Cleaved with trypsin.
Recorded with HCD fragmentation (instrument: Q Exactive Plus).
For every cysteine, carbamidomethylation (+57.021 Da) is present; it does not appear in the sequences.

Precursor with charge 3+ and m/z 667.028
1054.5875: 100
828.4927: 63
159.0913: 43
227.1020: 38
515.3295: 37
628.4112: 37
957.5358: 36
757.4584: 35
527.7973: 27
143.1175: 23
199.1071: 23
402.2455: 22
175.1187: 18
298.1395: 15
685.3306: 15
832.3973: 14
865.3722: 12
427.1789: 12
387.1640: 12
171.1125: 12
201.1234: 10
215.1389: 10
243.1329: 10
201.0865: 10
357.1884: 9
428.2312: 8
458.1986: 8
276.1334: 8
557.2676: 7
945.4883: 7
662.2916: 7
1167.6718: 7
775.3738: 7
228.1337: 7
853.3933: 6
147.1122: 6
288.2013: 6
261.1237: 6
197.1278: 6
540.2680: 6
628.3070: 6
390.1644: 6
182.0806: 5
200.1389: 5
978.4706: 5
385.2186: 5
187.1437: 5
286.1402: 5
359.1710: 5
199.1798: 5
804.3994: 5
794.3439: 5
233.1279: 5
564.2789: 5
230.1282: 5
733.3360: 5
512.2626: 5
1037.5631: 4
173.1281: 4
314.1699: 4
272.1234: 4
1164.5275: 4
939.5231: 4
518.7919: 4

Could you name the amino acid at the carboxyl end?
That is arginine (R).

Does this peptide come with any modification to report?
No.

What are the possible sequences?
AVWAEAGFLPEAELLNLR - very strong

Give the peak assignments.
175.12  y1 +R
288.20  y2 +L
402.25  y3 +N
515.33  y4 +L
628.41  y5 +L
757.46  y6 +E
828.49  y7 +A
957.54  y8 +E
1054.59  y9 +P
527.80  y9 2+
1167.67  y10 +L
171.11  b2 +AV
357.19  b3 +W
428.23  b4 +A
557.27  b5 +E
628.31  b6 +A
685.33  b7 +G
832.40  b8 +F
945.49  b9 +L
385.22  y3-NH3
939.52  y8-H2O
1037.56  y9-NH3
518.79  y9-H2O 2+
143.12  a2
804.40  a8
199.11  int. PE-CO
200.14  int. LN-CO
201.09  int. AE
215.14  int. EL-CO
227.10  int. PE
228.13  int. LN
243.13  int. EL
272.12  int. AEA
276.13  int. AGF
298.14  int. PEA
314.17  int. AEL
387.16  int. WAE
427.18  int. PEAE
540.27  int. PEAEL
159.09  imm. W

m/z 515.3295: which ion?
The peak at m/z 515.3295 is the ion y4, which here means the last 4 residues (LNLR), charge 1+.

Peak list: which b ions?
b2, b3, b4, b5, b6, b7, b8 and b9.